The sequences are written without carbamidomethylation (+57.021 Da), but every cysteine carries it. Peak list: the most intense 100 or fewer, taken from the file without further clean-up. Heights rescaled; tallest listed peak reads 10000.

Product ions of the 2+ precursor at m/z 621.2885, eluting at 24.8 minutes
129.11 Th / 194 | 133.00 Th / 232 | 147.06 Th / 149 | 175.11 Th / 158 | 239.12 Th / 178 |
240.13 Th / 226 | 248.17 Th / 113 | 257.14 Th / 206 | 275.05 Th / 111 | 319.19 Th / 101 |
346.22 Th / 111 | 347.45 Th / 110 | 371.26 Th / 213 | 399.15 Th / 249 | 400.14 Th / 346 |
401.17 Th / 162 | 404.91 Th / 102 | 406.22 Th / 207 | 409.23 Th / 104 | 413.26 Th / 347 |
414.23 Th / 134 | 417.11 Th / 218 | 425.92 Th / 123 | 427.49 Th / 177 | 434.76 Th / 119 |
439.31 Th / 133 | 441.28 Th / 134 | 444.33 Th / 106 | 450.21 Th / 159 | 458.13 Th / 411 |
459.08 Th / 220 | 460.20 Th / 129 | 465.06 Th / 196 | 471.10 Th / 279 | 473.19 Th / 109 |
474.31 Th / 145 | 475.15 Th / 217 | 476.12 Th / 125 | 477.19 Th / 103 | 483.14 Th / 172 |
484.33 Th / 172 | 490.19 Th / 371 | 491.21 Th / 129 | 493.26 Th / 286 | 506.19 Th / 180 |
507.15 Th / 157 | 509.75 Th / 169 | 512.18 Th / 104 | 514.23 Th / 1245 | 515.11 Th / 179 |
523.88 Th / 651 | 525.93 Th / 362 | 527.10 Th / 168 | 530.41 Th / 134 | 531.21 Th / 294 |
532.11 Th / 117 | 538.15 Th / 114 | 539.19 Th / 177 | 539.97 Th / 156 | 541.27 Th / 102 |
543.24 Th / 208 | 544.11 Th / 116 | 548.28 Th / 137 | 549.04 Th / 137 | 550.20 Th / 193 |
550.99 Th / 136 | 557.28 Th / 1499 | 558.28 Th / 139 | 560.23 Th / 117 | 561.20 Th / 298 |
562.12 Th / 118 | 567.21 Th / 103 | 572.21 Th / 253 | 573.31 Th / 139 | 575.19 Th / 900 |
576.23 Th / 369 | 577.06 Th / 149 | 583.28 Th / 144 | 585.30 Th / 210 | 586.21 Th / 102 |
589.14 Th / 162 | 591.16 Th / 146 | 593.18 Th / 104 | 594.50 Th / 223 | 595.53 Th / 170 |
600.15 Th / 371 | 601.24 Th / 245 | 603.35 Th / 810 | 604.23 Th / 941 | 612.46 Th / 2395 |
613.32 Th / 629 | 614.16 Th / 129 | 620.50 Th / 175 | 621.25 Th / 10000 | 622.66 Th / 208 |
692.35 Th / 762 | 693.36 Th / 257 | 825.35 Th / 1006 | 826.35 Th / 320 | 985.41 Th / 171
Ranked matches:
1. QQCPQGHSATK	99%
Chemical formula: C49H80N18O18S; Matched intensity: 28%; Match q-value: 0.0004; From protein: Nucleolar and spindle-associated protein 1 (Nusap1, Q9ERH4); Protein positions: 254-264; Observed mass: 1240.562 Da
Annotation: 129.11: y1-H2O, 147.06: y1, 239.12: b2-H2O, 240.13: b2-NH3, 248.17: y2, 257.14: b2, 319.19: y3, 399.15: b3-H2O, 400.14: b3-NH3, 406.22: y4, 413.26: y8++, 417.11: b3, 493.26: y9++, 514.23: b4, 515.11: b4 M+1, 543.24: y5, 557.28: y10++, 583.28: y6-NH3, 600.15: y6, 612.46: prec-H2O++, 825.35: y8, 826.35: y8 M+1, 985.41: y9

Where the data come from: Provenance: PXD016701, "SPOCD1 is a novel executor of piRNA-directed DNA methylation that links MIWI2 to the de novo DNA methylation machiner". In terms of species, the sample is from Mus musculus. Conditions of this sample: material: foetal testis; time: embryonic day 16.5; genotype: Spocd1 HA-tagged (Spocd1HA/+); treatment: benzonase; extract: anti-HA immunoprecipitation. The protease here was trypsin. Instrument: Orbitrap Fusion Lumos; fragmentation: HCD. Low-resolution MS/MS; allow 0.5 m/z on fragment masses.